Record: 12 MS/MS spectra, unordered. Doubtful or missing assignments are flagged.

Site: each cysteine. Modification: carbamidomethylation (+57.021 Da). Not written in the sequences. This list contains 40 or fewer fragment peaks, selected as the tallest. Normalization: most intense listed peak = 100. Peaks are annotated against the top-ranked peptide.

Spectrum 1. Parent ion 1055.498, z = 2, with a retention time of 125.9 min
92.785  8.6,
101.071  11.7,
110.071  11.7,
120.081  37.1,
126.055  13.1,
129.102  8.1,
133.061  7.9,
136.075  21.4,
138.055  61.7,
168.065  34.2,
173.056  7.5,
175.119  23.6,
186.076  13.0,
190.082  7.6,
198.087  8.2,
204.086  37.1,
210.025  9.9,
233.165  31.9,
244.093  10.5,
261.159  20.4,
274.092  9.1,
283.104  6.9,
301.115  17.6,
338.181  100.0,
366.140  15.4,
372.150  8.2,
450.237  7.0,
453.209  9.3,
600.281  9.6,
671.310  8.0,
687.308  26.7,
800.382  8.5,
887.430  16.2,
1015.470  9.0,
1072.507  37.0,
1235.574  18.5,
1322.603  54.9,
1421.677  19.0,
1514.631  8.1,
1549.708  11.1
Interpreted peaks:
y2: 338.18
y11: 1322.60
Imm-F: 120.08
y9: 1072.51
a2: 233.17
y5: 687.31
y1: 175.12
Imm-Y: 136.08
b2: 261.16
y12: 1421.68
y10: 1235.57
internal-GN(+0.98)Q: 301.12
y7: 887.43
Imm-Q: 101.07
y13: 1549.71
internal-N(+0.98)Q: 244.09
y4: 600.28
y3: 453.21
y8: 1015.47
y6: 800.38
internal-N(+0.98)QQ: 372.15
b6-H2O: 671.31
internal-GN(+0.98): 173.06
Rank 1: FLGN(+0.98)QQVSYGQSLSFDYR [0.55]; FLGNQ(+0.98)QVSYGQSLSFDYR [0.40]
Same sequence; the site is what is uncertain.

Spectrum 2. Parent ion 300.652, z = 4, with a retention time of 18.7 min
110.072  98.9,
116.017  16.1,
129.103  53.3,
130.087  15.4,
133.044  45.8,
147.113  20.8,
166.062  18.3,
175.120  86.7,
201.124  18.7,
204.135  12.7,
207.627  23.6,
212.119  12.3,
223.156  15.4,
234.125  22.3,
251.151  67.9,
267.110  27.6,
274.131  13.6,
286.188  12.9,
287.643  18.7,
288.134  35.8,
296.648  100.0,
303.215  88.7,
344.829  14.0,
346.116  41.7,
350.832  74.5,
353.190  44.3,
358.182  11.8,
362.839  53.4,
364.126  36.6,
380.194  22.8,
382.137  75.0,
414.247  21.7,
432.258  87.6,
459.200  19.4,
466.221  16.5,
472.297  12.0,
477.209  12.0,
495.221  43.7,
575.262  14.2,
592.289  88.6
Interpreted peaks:
y4^2+: 296.65
Imm-H: 110.07
y2: 303.22
y4: 592.29
y3: 432.26
y1: 175.12
internal-HED: 382.14
b2: 251.15
y8^3+: 362.84
Imm-C(cam): 133.04
y5^2+: 353.19
b4: 495.22
internal-HED-H2O: 364.13
y4-NH3^2+: 288.13
internal-HE: 267.11
y3-H2O^2+: 207.63
b3: 380.19
y3-H2O: 414.25
y4-H2O^2+: 287.64
y7-H2O^2+: 466.22
a2: 223.16
y4-NH3: 575.26
y2-NH3: 286.19
b4-H2O: 477.21
Rank 1: LHEDLCEKR [0.99]
Theoretical neutral mass: 1198.5765 Da | Residues the ladder does not order: none

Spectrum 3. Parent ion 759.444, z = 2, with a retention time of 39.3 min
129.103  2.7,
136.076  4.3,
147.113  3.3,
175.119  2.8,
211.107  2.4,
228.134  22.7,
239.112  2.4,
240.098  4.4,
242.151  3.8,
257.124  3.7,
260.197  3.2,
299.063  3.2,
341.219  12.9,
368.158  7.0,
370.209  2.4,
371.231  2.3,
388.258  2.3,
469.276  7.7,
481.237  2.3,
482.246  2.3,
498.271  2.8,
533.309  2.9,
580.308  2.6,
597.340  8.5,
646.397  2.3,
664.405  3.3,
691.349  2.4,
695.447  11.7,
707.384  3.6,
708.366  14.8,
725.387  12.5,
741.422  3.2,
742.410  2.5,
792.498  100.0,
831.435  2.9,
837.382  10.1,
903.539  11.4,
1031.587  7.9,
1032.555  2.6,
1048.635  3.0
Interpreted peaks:
y7: 792.50
b2: 228.13
b6-NH3: 708.37
b3: 341.22
b6: 725.39
y6: 695.45
y8-NH3: 903.54
b5: 597.34
y9-NH3: 1031.59
b4: 469.28
internal-LQ: 242.15
internal-QQ: 257.12
b6-H2O: 707.38
y1: 147.11
y2: 260.20
internal-PPPLQ: 533.31
internal-LQQQ: 498.27
y1-H2O: 129.10
b5-NH3: 580.31
b2-NH3: 211.11
internal-LQQ: 370.21
y3: 388.26
internal-PPPLQI: 646.40
y3-NH3: 371.23
Rank 1: INLQQQPPPLQIK at M+1 [0.90]
Theoretical neutral mass: 1515.8773 Da | Residues the ladder does not order: I1-N2, P8-L10

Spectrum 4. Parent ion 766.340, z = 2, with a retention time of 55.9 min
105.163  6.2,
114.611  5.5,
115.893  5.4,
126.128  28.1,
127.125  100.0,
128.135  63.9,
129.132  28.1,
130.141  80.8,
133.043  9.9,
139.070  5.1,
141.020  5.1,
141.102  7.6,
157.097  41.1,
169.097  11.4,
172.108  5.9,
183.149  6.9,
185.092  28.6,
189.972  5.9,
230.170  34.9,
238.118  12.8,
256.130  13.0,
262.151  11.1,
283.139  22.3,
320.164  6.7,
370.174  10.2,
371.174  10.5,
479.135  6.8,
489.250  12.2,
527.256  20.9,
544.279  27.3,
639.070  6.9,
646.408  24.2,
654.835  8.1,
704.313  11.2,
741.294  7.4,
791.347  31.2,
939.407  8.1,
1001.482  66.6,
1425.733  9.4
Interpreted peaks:
y9: 1001.48
a2: 157.10
y7: 791.35
b2: 185.09
y5: 544.28
internal-PAN: 283.14
y5-NH3: 527.26
b3: 256.13
b3-H2O: 238.12
y6: 704.31
y2: 262.15
internal-CPL: 371.17
b4: 370.17
Imm-C(cam): 133.04
Rank 1: SPANCPLSCPANSR at M+1 [0.85]
Theoretical neutral mass: 1529.6715 Da | Residues the ladder does not order: S1-P2, P6-L7, P10-N12, S13-R14

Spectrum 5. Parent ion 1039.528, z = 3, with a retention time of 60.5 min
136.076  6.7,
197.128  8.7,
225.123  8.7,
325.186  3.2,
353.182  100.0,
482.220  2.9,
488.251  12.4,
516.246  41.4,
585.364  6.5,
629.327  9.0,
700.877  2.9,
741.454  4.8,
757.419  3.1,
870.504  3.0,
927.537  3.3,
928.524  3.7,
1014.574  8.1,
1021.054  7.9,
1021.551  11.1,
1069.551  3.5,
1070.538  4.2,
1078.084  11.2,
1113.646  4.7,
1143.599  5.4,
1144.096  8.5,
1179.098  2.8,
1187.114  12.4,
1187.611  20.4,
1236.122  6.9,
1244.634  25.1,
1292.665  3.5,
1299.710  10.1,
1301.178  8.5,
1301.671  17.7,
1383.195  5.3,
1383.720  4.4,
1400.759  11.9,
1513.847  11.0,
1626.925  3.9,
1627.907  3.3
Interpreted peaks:
b3: 353.18
b4: 516.25
y22^2+: 1244.63
y21^2+ isotope: 1187.61
y23^2+ isotope: 1301.67
a4: 488.25
y21^2+: 1187.11
y12: 1400.76
y19^2+: 1078.08
y18^2+ isotope: 1021.55
y13: 1513.85
y11: 1299.71
b5: 629.33
b2: 225.12
a2: 197.13
y23^2+: 1301.18
y20^2+ isotope: 1144.10
y8: 1014.57
y18^2+: 1021.05
y22-NH3^2+: 1236.12
Imm-Y: 136.08
y5: 585.36
y20^2+: 1143.60
y6: 741.45
y9: 1113.65
y12-NH3: 1383.72
y14: 1626.93
y19-NH3^2+: 1069.55
y23-NH3^2+: 1292.67
y7: 927.54
a3: 325.19
y13^2+: 757.42
y15^2+: 870.50
y12^2+: 700.88
Rank 1: (-17.03)-QIQYLDSMNGEDLLLTGEVSWRPLVEK [0.99]
Theoretical neutral mass: 3115.5536 Da | Residues the ladder does not order: Q1-I2, G10-D12, G17-E18, P23-K27

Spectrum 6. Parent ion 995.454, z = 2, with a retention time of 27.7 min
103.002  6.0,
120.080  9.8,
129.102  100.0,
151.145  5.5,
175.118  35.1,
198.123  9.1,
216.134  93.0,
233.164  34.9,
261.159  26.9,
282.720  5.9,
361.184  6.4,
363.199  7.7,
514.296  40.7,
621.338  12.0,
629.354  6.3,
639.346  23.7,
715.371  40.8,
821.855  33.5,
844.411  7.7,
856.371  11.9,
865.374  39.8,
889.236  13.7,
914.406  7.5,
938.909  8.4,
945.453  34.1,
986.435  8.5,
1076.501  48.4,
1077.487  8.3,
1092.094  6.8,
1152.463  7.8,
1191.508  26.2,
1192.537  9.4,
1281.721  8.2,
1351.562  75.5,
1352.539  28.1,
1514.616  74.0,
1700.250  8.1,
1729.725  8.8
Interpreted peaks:
internal-SK: 216.13
y11: 1351.56
y12: 1514.62
y9: 1076.50
y6: 715.37
y4: 514.30
y14^2+: 865.37
y1: 175.12
a2: 233.16
y8: 945.45
y13^2+: 821.86
b2: 261.16
y10: 1191.51
b5: 639.35
b5-H2O: 621.34
y14-H2O^2+: 856.37
Imm-F: 120.08
internal-SK-H2O: 198.12
y14: 1729.73
precursor-H2O^2+: 986.44
y15^2+: 938.91
y7: 844.41
internal-FSK: 363.20
b7: 914.41
Rank 1: IFSKYCDMTESNPLER [0.99]
Theoretical neutral mass: 1988.8972 Da | Residues the ladder does not order: S11-N12, P13-E15

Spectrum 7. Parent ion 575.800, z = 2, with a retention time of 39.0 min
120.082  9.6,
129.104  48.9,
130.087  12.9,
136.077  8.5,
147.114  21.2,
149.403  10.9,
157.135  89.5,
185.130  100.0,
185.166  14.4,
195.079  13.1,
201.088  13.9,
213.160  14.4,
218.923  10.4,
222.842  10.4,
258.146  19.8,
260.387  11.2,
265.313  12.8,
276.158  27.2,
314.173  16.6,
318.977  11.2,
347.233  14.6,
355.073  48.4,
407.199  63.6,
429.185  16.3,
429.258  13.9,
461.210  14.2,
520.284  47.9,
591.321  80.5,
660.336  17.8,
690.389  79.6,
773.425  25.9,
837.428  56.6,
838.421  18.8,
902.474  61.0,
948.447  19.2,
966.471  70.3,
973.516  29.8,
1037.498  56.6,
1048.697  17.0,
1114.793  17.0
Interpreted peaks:
b2: 185.13
a2: 157.14
y5: 591.32
y6: 690.39
y8: 966.47
y3: 407.20
y8-CH4SO: 902.47
y7: 837.43
y1-H2O: 129.10
y4: 520.28
y9-CH4SO: 973.52
y2: 276.16
y7-CH4SO: 773.43
y1: 147.11
y2-H2O: 258.15
b3: 314.17
b4: 461.21
internal-AE: 201.09
y1-NH3: 130.09
Rank 1: IAEM(+15.99)VALMEK [0.99]
Theoretical neutral mass: 1149.5774 Da | Residues the ladder does not order: I1-A2

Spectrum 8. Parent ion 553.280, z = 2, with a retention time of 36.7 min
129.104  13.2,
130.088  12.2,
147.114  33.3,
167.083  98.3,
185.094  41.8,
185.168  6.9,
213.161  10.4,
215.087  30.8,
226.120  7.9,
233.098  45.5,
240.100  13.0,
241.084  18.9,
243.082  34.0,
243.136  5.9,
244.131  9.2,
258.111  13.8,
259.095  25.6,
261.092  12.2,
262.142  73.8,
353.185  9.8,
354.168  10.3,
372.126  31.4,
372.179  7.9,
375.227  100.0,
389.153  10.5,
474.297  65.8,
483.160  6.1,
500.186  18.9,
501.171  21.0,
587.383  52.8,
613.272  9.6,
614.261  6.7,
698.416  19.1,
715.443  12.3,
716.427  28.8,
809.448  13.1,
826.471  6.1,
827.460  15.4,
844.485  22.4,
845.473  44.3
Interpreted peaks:
y3: 375.23
y2: 262.14
y4: 474.30
y5: 587.38
a2: 233.10
b2-H2O: 243.08
y1: 147.11
b3-H2O: 372.13
y7: 844.49
b4-NH3: 501.17
y6-NH3: 698.42
b4-H2O: 500.19
y7-NH3: 827.46
internal-EQ: 258.11
y1-H2O: 129.10
internal-EQ-H2O: 240.10
y6: 715.44
y1-NH3: 130.09
b2: 261.09
internal-MEQ: 389.15
internal-LV: 213.16
b5-H2O: 613.27
y2-H2O: 244.13
internal-LV-CO: 185.17
b5-NH3: 614.26
y7-H2O: 826.47
Rank 1: EMEQLVLDK at M+1 [0.55]; EMEQ(+0.98)LVLDK [0.35]
A deamidated peptide is hard to tell from a heavier isotope of the unmodified one.

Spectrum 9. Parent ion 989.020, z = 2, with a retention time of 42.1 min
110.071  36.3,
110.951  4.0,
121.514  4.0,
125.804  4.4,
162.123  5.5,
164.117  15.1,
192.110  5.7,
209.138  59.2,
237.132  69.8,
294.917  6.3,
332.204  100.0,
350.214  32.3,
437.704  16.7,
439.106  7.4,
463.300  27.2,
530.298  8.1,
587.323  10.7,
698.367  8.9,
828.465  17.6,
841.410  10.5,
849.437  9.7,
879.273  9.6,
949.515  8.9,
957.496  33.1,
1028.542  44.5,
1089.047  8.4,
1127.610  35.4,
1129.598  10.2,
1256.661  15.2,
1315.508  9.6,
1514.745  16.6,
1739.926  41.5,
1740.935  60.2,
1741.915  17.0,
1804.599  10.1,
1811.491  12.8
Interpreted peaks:
b3-H2O: 332.20
b2: 237.13
y15 isotope: 1740.94
a2: 209.14
y9: 1028.54
y15: 1739.93
Imm-H: 110.07
y10: 1127.61
y8: 957.50
b3: 350.21
b4: 463.30
y7: 828.47
y11: 1256.66
y5: 587.32
b7: 849.44
y6-NH3: 698.37
y4: 530.30
Rank 1: HVLLQEEVAELQGQVQR at M+1 [0.85]
Theoretical neutral mass: 1975.0487 Da | Residues the ladder does not order: H1-V2, Q5-E6, L11-Q12, Q14-R17

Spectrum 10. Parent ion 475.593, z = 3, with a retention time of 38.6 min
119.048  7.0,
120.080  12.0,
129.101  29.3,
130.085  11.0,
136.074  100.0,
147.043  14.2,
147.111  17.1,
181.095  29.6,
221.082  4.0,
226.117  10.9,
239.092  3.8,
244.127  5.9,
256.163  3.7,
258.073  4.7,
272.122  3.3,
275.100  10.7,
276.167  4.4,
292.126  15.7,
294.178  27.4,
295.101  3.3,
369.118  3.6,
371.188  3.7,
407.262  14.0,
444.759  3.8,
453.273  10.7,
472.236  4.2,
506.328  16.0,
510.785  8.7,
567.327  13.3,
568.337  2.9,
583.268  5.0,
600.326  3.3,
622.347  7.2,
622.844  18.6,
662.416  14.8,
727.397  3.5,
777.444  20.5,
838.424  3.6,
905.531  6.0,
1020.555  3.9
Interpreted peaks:
Imm-Y: 136.07
y1-H2O: 129.10
y2: 294.18
y7: 777.44
y11-NH3^2+: 622.84
y1: 147.11
y4: 506.33
b2: 292.13
y6: 662.42
y3: 407.26
y10^2+: 567.33
Imm-F: 120.08
y1-NH3: 130.09
b2-NH3: 275.10
y8^2+: 453.27
y9^2+: 510.79
y11-H2O^2+: 622.35
y8: 905.53
internal-DK: 244.13
y2-H2O: 276.17
internal-LDKD: 472.24
y9: 1020.56
y8-NH3^2+: 444.76
internal-DGVV: 371.19
internal-GVV: 256.16
internal-DGV: 272.12
Rank 1: YQLDKDGVVLFK [0.90]
Theoretical neutral mass: 1423.7711 Da | Residues the ladder does not order: Y1-Q2, G7-V8

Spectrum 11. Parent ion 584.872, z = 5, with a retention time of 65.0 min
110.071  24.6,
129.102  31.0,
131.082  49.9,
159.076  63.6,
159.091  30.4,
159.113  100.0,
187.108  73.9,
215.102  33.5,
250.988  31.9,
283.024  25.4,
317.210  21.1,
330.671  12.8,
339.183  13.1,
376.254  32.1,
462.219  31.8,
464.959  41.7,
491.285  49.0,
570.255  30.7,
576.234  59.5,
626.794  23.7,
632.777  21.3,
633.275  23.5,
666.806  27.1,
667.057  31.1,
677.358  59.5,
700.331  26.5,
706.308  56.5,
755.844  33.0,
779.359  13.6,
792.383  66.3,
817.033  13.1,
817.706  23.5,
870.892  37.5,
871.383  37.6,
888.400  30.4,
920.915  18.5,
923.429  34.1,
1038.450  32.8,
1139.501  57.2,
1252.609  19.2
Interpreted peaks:
internal-SV-CO: 159.11
internal-SV: 187.11
y6: 792.38
b2: 159.08
y5: 677.36
y9: 1139.50
a2: 131.08
y4: 491.29
y7: 923.43
internal-VD: 215.10
y8: 1038.45
y3: 376.25
y7^2+: 462.22
y1-H2O: 129.10
y9^2+: 570.26
Imm-W: 159.09
y22^3+: 888.40
y11^2+: 700.33
Imm-H: 110.07
y10^2+: 626.79
y5^2+: 339.18
y20^3+: 817.03
y5-NH3^2+: 330.67
Rank 1: ASVDVDMHMDLHGLFITDMDWDTKK [0.99]
Theoretical neutral mass: 2919.3241 Da | Residues the ladder does not order: A1-S2, D4-V5, D6-L14, T23-K25

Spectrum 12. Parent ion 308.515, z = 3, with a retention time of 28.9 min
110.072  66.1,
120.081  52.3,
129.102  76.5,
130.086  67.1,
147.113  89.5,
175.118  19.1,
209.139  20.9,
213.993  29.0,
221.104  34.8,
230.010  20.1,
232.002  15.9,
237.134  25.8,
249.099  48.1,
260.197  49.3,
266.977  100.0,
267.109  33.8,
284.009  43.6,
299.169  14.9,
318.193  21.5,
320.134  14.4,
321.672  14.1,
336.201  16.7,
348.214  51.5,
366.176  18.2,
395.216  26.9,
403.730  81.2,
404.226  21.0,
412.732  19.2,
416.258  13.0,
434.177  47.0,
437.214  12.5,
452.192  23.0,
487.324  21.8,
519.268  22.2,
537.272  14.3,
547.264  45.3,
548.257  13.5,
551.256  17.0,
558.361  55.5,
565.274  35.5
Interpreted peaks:
y1: 147.11
y7-H2O^2+: 403.73
y1-H2O: 129.10
y1-NH3: 130.09
Imm-H: 110.07
y5: 558.36
y6^2+: 348.21
y2: 260.20
internal-EH-H2O: 249.10
internal-EH: 267.11
internal-EHAN: 452.19
y4: 487.32
y7-NH3^2+: 404.23
y7^2+: 412.73
b3: 366.18
b5: 551.26
internal-ANI: 299.17
b4: 437.21
Rank 1: VEHANIIK [0.99]
Theoretical neutral mass: 922.5236 Da | Residues the ladder does not order: none

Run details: Organism: Homo sapiens. Protease for the digest: trypsin. The peptide ions were fragmented by HCD.